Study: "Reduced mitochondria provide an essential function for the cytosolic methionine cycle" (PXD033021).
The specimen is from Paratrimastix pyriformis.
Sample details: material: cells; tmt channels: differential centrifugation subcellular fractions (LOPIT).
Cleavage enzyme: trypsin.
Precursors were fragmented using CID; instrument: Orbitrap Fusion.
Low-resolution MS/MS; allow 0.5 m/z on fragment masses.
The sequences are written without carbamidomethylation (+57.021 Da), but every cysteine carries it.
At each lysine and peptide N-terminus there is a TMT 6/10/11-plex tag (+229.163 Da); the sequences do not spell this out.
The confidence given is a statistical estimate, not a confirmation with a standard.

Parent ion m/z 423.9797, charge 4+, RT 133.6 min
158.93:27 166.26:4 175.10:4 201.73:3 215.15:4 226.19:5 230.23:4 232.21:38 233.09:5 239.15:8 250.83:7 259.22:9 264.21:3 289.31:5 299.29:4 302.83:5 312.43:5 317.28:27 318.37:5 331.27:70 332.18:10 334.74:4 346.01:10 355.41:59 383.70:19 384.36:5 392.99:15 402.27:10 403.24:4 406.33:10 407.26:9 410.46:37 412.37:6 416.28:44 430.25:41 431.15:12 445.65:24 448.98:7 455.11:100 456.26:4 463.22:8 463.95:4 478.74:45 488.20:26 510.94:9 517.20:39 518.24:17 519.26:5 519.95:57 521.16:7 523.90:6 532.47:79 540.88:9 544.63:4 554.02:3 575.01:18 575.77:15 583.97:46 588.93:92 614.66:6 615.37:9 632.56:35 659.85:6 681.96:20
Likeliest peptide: SLPQLQELWVGR and a calcium ion in place of two protons (+37.947 Da), position not fixed by the fragments
Confidence in the match: very likely
Precursor neutral mass: 1691.890 Da
Matched peaks: y1 at 175.10 | y2-NH3 at 215.15 | y2 at 232.21 | y4²⁺ at 259.22 | a1 at 289.31 | b1 at 317.28 | y3 at 331.27 | a2 at 402.27 | b2-H2O at 412.37 | b2 at 430.25 | b2 isotope at 431.15 | b6²⁺ at 448.98 | y7²⁺ at 463.22 | y8-H2O²⁺ at 510.94 | y4 at 517.20 | y4 isotope at 518.24 | y8²⁺ at 519.95 | b7²⁺ at 532.47 | y9-H2O²⁺ at 575.01 | y9²⁺ at 583.97 | b8²⁺ at 588.93 | y10²⁺ at 632.56 | b9²⁺ at 681.96